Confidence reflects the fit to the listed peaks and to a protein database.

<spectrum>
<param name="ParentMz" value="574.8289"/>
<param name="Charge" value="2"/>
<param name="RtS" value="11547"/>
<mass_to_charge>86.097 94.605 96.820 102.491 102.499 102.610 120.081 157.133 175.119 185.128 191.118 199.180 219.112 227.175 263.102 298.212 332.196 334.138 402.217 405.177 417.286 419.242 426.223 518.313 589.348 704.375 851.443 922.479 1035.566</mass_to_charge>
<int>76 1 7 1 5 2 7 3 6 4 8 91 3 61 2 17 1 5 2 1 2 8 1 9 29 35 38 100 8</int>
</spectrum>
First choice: LLAFDAVMLR
Reliability: 99%
Modified residues: none | Calculated mass: 1147.6424 Da | Intensity explained: 96% | Backbone bonds with an ion: 8 of 9 | Stretches of unproven order: M8-L9
Explained peaks:
175.119 y(1)
419.242 y(3)
518.313 y(4)
589.348 y(5)
704.375 y(6)
851.443 y(7)
426.223 y(7)^2+
922.479 y(8)
1035.566 y(9)
227.175 b(2)
298.212 b(3)
402.217 y(3)-NH3
199.180 a(2)
157.133 internal-LA-CO
185.128 internal-LA
191.118 internal-AF-CO
219.112 internal-AF
263.102 internal-FD
332.196 internal-LAF
334.138 internal-AFD
405.177 internal-AFDA
86.097 imm. L/I
120.081 imm. F

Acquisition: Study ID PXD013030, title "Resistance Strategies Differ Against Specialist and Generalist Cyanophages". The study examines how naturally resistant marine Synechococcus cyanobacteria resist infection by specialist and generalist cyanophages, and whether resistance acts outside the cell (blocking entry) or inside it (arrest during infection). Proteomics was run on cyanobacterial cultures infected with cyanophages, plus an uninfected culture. Sample conditions: organism: Synechococcus; treatment: uninfected. Enzyme used for proteolysis: trypsin. Fragmentation: HCD; instrument: Q Exactive.